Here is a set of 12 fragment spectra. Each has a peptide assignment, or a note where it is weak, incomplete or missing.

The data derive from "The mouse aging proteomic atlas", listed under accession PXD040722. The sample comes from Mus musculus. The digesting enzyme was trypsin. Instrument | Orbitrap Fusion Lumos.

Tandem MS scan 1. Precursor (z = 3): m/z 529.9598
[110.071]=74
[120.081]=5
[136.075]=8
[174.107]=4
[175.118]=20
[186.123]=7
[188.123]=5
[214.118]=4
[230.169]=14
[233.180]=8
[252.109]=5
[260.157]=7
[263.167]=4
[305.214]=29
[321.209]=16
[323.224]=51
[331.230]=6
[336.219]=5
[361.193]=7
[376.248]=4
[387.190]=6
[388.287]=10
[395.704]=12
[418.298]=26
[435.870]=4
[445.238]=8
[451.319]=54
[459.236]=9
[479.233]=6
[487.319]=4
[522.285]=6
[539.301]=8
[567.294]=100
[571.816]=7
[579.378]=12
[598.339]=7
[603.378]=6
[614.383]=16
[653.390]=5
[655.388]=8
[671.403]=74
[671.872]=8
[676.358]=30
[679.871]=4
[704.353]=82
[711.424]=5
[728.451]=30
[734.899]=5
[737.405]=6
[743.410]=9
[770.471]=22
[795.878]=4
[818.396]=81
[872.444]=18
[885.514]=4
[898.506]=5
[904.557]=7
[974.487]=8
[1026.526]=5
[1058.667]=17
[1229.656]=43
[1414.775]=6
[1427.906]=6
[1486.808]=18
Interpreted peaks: 451.32: y1; 614.38: y2; 671.40: y3; 770.47: y4; 418.30: b1; 567.29: b2; 704.35: b3; 818.40: b4; 459.24: b5++; 974.49: b6; 653.39: y3-H2O; 479.23: b6-NH3++; 539.30: a2; 676.36: a3; 186.12: int. NV-CO; 214.12: int. NV; 252.11: int. HN; 110.07: immonium H; 136.08: immonium Y; 305.21: intact tag
Likeliest peptide: [+304.2071]-LC[+45.9877]HNVGYK[+304.2071] (fairly high)

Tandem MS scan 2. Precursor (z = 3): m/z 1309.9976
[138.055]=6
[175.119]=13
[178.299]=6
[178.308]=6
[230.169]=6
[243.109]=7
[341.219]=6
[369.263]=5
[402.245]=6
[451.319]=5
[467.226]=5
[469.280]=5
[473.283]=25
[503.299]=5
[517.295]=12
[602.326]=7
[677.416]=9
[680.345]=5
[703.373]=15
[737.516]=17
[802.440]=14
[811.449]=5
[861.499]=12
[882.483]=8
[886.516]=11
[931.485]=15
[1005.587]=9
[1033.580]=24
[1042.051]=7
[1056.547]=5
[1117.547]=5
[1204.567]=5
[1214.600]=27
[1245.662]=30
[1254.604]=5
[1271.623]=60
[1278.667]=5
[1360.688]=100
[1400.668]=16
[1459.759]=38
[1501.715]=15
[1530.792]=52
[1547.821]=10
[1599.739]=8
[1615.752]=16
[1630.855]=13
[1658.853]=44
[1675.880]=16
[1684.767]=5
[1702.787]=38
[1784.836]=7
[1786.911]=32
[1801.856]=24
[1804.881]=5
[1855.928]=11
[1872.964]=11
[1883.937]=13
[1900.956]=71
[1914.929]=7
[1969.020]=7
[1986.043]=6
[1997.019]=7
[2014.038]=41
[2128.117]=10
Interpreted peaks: 175.12: y1; 402.25: y3; 473.28: y4; 602.33: y5; 703.37: y6; 802.44: y7; 931.49: y8; 1117.55: y10; 1214.60: y11; 1271.62: y12; 1400.67: y13; 1501.72: y14; 1615.75: y15; 1702.79: y16; 1801.86: y17; 1914.93: y18; 737.52: b1; 369.26: b1++; 886.52: b2; 1033.58: b3; 517.30: b3++; 1245.66: b5; 1360.69: b6; 1459.76: b7; 1530.79: b8; 1658.85: b9; 1786.91: b10; 1900.96: b11; 2014.04: b12; 1254.60: y12-NH3; 1684.77: y16-H2O; 1784.84: y17-NH3; 1883.94: b11-NH3; 1997.02: b12-NH3; 1005.59: a3; 1630.86: a9; 1872.96: a11; 1986.04: a12; 243.11: int. QN; 341.22: int. NLI; 469.28: int. QNLI
Likeliest peptide: [+304.2071]-K[+304.2071]C[+45.9877]FPDDVAQQNLIVSNTEGPGEEVTEANIR (fairly high)

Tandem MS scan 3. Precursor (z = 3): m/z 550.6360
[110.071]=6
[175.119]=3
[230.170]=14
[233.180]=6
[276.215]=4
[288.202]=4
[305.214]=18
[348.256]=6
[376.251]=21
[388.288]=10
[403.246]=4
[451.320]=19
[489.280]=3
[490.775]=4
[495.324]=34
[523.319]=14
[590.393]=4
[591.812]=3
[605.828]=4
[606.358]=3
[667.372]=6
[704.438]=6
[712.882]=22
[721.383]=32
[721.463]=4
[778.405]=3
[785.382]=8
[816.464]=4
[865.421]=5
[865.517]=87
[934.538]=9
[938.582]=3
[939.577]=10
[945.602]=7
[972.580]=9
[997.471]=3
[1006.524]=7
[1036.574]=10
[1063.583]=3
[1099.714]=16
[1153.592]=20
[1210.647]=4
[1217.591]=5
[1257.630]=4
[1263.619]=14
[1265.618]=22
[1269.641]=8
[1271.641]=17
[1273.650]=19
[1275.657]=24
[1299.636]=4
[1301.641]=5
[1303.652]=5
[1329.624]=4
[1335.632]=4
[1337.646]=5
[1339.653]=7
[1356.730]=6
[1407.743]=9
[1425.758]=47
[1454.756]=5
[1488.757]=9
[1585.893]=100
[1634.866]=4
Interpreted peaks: 451.32: y1; 721.46: y3; 865.52: y5; 490.78: y6++; 376.25: b1; 523.32: b2; 785.38: b4; 590.39: y2-NH3; 704.44: y3-NH3; 1063.58: y7-CH4SO; 1210.65: y8-CH4SO; 1257.63: y8-NH3; 606.36: b3-CH4SO; 721.38: b4-CH4SO; 778.41: b5-CH4SO; 348.26: a1; 495.32: a2; 305.21: intact tag
Likeliest peptide: [TMTpro]-AFM[Oxidation]DGSNRK[TMTpro] (high)
Share of listed intensity explained: 35%

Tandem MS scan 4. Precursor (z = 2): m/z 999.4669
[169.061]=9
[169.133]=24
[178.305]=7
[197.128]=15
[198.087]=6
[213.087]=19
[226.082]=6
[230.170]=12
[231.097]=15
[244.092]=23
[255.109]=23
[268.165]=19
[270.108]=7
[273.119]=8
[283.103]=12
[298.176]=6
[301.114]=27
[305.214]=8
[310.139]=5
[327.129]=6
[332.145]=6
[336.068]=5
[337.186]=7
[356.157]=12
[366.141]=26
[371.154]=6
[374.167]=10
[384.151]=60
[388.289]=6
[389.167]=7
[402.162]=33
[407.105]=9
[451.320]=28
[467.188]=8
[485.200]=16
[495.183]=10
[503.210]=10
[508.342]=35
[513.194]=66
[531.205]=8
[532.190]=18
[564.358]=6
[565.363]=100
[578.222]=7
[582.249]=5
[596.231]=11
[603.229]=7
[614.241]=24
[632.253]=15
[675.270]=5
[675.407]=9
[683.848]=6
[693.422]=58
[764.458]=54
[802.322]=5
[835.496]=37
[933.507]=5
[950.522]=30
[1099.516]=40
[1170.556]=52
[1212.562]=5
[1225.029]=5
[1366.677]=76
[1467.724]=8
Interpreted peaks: 451.32: y1; 508.34: y2; 565.36: y3; 693.42: y4; 764.46: y5; 835.50: y6; 950.52: y7; 1099.52: y8; 1170.56: y9; 1366.68: y11; 683.85: y11++; 1467.72: y12; 244.09: b3; 301.11: b4; 402.16: b5; 531.21: b6; 632.25: b7; 675.41: y4-H2O; 169.06: b2-H2O; 226.08: b3-H2O; 283.10: b4-H2O; 384.15: b5-H2O; 513.19: b6-H2O; 614.24: b7-H2O; 273.12: a4; 374.17: a5; 503.21: a6; 169.13: int. PV-CO; 197.13: int. PV; 213.09: int. TE-H2O; 231.10: int. TE; 268.17: int. PVA; 298.18: int. TPV; 332.15: int. TET; 336.07: int. AC[+45.9877]D; 389.17: int. GTET; 407.11: int. AC[+45.9877]DA; 532.19: int. PVAC[+45.9877]D; 603.23: int. PVAC[+45.9877]DA; 305.21: intact tag
Likeliest peptide: [+42.0106]-SGGGTETPVAC[+45.9877]DAAQGGK[+304.2071] (fairly high)

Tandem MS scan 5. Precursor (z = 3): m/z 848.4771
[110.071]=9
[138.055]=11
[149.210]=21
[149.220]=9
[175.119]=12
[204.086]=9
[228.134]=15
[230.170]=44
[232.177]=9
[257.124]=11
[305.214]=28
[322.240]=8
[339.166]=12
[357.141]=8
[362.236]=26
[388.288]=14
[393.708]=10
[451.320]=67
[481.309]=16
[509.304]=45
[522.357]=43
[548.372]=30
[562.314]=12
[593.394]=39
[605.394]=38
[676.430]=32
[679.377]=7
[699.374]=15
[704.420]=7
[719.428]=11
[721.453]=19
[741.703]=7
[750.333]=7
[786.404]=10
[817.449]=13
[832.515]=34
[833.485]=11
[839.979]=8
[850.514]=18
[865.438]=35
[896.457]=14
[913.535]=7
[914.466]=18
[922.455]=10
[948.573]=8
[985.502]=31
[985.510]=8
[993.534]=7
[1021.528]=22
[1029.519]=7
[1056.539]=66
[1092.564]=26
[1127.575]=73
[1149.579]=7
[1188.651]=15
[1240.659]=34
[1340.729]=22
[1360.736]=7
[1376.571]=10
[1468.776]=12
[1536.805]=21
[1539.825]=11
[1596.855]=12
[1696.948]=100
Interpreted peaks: 451.32: y1; 522.36: y2; 593.39: y3; 721.45: y4; 948.57: y6; 562.31: b2; 699.37: b3; 786.40: b4; 393.71: b4++; 914.47: b5; 985.50: b6; 1056.54: b7; 1127.58: b8; 1240.66: b9; 704.42: y4-NH3; 896.46: b5-H2O; 110.07: immonium H; 305.21: intact tag
Likeliest peptide: [TMTpro]-QEHSQAAALVQQVQQAAK[TMTpro] (high)
Share of listed intensity explained: 38%

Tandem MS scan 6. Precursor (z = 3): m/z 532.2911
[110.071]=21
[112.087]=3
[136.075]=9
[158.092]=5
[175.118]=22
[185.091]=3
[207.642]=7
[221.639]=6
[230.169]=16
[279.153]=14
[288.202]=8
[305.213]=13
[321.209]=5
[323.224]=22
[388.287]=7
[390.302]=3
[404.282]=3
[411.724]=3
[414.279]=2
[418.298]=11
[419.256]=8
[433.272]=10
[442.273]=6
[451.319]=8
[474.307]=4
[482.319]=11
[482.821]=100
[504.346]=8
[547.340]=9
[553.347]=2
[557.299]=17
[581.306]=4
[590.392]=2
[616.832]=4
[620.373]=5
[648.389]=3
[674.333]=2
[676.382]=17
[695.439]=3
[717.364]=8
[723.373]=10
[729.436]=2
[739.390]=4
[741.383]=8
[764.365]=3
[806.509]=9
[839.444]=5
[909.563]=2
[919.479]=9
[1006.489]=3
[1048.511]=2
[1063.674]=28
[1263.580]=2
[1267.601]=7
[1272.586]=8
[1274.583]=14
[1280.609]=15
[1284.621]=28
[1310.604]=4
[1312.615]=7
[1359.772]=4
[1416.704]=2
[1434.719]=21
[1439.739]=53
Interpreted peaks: 175.12: y1; 919.48: y4; 1048.51: y5; 581.31: y6++; 547.34: b2; 676.38: b3; 839.44: b4; 158.09: y1-NH3; 590.39: y2-NH3; 739.39: y3-NH3; 648.39: a3; 112.09: immonium R-NH3; 136.08: immonium Y; 305.21: intact tag
Likeliest peptide: [+304.2071]-ELEYC[+45.9877]K[+304.2071]R (fairly high)

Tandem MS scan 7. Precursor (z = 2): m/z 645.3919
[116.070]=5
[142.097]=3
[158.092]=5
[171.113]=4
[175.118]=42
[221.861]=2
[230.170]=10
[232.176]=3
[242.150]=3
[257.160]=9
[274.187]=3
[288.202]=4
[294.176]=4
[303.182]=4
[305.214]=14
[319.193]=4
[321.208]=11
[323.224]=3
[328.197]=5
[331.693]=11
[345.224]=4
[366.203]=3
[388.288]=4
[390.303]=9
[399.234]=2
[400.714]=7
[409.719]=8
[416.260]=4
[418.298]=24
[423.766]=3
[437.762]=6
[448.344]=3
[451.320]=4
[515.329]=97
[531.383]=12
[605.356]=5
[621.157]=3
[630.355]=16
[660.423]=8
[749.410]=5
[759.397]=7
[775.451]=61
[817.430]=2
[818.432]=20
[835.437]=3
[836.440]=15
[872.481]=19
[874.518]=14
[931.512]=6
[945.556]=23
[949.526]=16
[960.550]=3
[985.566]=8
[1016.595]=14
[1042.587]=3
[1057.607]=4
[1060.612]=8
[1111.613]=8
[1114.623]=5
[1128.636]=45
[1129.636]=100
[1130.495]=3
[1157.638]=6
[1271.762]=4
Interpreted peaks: 175.12: y1; 274.19: y2; 345.22: y3; 416.26: y4; 515.33: y5; 630.36: y6; 759.40: y7; 872.48: y8; 418.30: b1; 531.38: b2; 660.42: b3; 775.45: b4; 874.52: b5; 945.56: b6; 1016.60: b7; 158.09: y1-NH3; 257.16: y2-NH3; 328.20: y3-NH3; 399.23: y4-NH3; 390.30: a1; 171.11: int. VA; 242.15: int. VAA; 305.21: intact tag
Likeliest peptide: [TMTpro]-LLEDVAAVR (high)
Share of listed intensity explained: 52%

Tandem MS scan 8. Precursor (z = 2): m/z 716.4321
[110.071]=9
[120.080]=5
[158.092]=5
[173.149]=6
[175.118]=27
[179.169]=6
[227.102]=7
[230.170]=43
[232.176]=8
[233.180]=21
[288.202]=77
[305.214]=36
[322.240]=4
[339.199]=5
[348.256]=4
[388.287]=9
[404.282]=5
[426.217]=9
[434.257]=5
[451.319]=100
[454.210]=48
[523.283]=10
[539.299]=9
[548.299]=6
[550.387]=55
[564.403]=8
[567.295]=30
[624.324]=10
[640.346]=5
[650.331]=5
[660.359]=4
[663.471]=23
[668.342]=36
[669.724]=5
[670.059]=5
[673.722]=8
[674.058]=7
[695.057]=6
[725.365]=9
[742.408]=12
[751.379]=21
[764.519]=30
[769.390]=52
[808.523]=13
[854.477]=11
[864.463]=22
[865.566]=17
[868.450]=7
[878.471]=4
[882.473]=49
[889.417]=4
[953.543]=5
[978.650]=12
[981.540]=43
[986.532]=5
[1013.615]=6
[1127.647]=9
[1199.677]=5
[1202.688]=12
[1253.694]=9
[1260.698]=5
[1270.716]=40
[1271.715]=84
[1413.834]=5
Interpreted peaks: 451.32: y1; 550.39: y2; 663.47: y3; 764.52: y4; 865.57: y5; 978.65: y6; 454.21: b1; 567.30: b2; 668.34: b3; 769.39: b4; 882.47: b5; 981.54: b6; 650.33: b3-H2O; 751.38: b4-H2O; 864.46: b5-H2O; 426.22: a1; 539.30: a2; 640.35: a3; 854.48: a5; 953.54: a6; 305.21: intact tag
Likeliest peptide: [+304.2071]-C[+45.9877]LTTIVK[+304.2071] (fairly high)

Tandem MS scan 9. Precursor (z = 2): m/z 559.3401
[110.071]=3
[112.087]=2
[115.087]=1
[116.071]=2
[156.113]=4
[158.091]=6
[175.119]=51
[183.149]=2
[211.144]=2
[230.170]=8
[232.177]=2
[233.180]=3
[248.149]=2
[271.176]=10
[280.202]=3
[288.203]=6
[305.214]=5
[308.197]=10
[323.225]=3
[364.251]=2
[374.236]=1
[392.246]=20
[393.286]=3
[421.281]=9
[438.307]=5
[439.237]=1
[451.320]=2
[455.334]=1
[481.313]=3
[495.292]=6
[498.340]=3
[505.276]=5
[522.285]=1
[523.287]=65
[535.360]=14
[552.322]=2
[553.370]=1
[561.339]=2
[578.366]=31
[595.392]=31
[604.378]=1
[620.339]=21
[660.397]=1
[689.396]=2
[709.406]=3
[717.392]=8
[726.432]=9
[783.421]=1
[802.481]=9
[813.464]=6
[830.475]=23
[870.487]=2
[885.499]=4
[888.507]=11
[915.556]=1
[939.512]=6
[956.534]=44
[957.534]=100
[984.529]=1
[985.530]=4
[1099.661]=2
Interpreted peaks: 175.12: y1; 288.20: y2; 498.34: y4; 595.39: y5; 726.43: y6; 392.25: b1; 523.29: b2; 620.34: b3; 830.48: b5; 158.09: y1-NH3; 271.18: y2-NH3; 481.31: y4-NH3; 578.37: y5-NH3; 709.41: y6-NH3; 505.28: b2-H2O; 364.25: a1; 495.29: a2; 802.48: a5; 183.15: int. PL-CO; 211.14: int. PL; 308.20: int. PLP; 421.28: int. PLPL; 439.24: int. MPLP; 112.09: immonium R-NH3; 305.21: intact tag
Likeliest peptide: [TMTpro]-SMPLPLR (medium)

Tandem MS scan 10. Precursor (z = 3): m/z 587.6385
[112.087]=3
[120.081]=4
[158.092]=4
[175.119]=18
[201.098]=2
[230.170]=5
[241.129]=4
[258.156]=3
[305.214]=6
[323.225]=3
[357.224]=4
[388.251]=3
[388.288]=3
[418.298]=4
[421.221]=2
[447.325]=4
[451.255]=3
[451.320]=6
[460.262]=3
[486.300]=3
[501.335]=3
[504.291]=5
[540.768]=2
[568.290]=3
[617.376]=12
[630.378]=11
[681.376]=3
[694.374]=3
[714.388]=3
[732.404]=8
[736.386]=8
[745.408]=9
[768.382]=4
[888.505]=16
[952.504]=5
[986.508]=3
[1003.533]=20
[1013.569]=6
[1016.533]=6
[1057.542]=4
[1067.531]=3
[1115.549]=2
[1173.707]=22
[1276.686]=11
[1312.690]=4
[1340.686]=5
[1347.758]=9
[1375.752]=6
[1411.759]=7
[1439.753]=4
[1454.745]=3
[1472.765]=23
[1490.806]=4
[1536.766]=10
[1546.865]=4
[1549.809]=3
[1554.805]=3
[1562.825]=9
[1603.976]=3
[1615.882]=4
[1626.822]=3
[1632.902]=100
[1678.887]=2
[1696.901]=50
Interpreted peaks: 175.12: y1; 421.22: y3; 568.29: y4; 681.38: y5; 952.50: y7; 1067.53: y8; 694.37: b3; 540.77: b6++; 1340.69: b8; 1439.75: b9; 158.09: y1-NH3; 258.16: y2-CH4SO; 357.22: y3-CH4SO; 504.29: y4-CH4SO; 617.38: y5-CH4SO; 732.40: y6-CH4SO; 888.51: y7-CH4SO; 1003.53: y8-CH4SO; 501.34: b2-CH4SO; 630.38: b3-CH4SO; 745.41: b4-CH4SO; 1016.53: b6-CH4SO; 1276.69: b8-CH4SO; 1375.75: b9-CH4SO; 1312.69: a8; 1411.76: a9; 112.09: immonium R-NH3; 120.08: immonium F; 305.21: intact tag
Likeliest peptide: [TMTpro]-M[Oxidation]LEDRDLFVM[Oxidation]R (fairly high)
Share of listed intensity explained: 37%

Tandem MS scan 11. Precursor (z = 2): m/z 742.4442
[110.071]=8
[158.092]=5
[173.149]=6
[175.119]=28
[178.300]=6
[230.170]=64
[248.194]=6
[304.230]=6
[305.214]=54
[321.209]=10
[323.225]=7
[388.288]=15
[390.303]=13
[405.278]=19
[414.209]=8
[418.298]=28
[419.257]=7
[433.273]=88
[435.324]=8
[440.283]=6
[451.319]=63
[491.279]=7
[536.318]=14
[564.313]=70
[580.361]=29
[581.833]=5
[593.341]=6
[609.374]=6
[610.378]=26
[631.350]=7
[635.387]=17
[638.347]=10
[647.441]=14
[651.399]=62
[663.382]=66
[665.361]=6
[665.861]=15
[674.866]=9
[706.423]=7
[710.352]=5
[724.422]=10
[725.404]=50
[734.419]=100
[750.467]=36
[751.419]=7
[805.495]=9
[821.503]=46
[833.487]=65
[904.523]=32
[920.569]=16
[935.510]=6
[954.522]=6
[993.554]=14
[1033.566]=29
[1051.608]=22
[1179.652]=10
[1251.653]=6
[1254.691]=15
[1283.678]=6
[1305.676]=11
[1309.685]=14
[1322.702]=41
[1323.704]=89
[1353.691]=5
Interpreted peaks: 451.32: y1; 580.36: y2; 651.40: y3; 750.47: y4; 821.50: y5; 920.57: y6; 1051.61: y7; 433.27: b1; 564.31: b2; 663.38: b3; 734.42: b4; 833.49: b5; 904.52: b6; 1033.57: b7; 405.28: a1; 536.32: a2; 635.39: a3; 706.42: a4; 805.50: a5; 305.21: intact tag
Likeliest peptide: [TMTpro]-QMVAVAEK[TMTpro] (high)
Share of listed intensity explained: 57%

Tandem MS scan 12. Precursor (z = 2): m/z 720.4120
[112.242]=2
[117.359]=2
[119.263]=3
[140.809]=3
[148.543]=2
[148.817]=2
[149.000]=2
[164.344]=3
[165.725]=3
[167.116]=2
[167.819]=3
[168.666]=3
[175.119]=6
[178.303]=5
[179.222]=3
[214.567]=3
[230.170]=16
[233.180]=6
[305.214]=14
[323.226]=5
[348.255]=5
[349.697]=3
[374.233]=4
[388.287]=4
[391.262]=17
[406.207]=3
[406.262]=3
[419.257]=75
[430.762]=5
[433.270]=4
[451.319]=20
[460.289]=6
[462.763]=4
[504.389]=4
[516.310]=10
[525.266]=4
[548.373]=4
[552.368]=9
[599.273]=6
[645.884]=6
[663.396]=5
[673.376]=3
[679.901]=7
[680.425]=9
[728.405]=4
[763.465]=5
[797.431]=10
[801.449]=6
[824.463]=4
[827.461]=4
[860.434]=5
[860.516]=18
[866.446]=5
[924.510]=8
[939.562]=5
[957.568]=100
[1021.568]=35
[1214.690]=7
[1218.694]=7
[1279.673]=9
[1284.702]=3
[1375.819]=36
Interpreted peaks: 451.32: y1; 552.37: y2; 680.43: y3; 827.46: y4; 924.51: y5; 462.76: y5++; 1021.57: y6; 419.26: b1; 516.31: b2; 663.40: y3-NH3; 763.47: y4-CH4SO; 860.52: y5-CH4SO; 430.76: y5-CH4SO++; 957.57: y6-CH4SO; 824.46: b5-CH4SO; 391.26: a1; 305.21: intact tag
Likeliest peptide: [TMTpro]-NPPM[Oxidation]QTK[TMTpro] (high)
Share of listed intensity explained: 59%